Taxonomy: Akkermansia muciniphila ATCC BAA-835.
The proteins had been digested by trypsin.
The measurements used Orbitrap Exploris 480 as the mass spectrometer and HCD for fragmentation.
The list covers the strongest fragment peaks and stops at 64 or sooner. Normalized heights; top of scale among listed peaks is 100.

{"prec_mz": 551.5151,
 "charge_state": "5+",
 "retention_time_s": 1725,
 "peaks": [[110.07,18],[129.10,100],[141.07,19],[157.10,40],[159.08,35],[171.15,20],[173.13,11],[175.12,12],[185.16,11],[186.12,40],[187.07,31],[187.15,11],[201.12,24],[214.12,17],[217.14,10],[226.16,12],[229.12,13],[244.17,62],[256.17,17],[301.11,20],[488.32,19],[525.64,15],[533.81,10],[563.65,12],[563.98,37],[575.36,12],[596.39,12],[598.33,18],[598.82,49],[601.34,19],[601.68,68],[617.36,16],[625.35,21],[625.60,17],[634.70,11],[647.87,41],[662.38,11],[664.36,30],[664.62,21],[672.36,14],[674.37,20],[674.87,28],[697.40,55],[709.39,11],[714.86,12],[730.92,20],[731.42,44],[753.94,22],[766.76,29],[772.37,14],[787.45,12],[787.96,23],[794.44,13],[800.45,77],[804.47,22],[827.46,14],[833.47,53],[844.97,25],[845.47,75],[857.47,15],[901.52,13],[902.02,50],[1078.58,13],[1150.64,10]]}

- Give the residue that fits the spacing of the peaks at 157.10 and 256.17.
  The spacing of 99.07 matches valine (V), whose residue mass is 99.07.

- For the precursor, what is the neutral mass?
  The neutral mass is 2752.539 Da, from (m/z − 1.00728) × 5.

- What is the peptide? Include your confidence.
  VGVVTSTKMDKTIVVEYVARVPHPK (0.99)

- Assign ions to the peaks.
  [(244.17, "y2 +PK"), (533.81, "y9(2+)"), (598.33, "y10(2+) +E"), (647.87, "y11(2+) +V"), (697.40, "y12(2+) +V"), (753.94, "y13(2+) +I"), (804.47, "y14(2+) +T"), (766.76, "y20(3+)"), (800.45, "y21(3+) +T"), (833.47, "y22(3+) +V"), (157.10, "b2 +VG"), (256.17, "b3 +V"), (674.37, "b19(3+)"), (226.16, "y2-H2O"), (787.45, "y7-NH3"), (129.10, "a2"), (110.07, "immonium H")]

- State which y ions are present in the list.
  y2, y9, y10, y11, y12, y13, y14, y20, y21 and y22.

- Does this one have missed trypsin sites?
  3 skipped, after K8, K11 and R20.